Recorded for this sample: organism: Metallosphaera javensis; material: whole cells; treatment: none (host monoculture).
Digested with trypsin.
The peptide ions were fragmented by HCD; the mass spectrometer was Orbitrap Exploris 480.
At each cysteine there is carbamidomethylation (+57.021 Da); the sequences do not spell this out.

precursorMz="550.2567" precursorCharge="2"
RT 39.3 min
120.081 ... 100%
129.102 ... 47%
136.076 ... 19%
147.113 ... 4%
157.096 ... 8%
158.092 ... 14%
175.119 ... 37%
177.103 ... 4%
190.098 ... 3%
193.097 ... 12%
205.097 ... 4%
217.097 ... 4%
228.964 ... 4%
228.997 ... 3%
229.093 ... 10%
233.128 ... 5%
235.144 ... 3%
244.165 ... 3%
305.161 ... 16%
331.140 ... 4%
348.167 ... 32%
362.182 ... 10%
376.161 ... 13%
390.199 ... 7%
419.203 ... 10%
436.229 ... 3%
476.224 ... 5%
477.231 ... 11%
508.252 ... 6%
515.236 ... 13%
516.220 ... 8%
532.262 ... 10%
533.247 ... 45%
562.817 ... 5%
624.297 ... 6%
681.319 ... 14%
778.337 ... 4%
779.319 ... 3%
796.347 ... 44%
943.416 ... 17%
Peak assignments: 120.081 immonium F, 129.102 a2, 796.347 y8, 943.416 y9, 681.319 y7, 477.231 y5, 157.096 b2, 390.199 y4, 624.297 y6, 177.103 int(GF-CO), 147.113 y1, 778.337 y8-H2O, 205.097 int(GF), 779.319 y8-NH3
Match: GVFDGFSGGEK
Confidence in the match: very strong, 99%
Lower-ranked matches: none
Formula: C49H70N12O17; Calculated monoisotopic mass: 1098.4982 Da; Error: +0.6 ppm; Bond coverage: 7 of 10; Residues the ladder does not order: G1-V2, G8-E10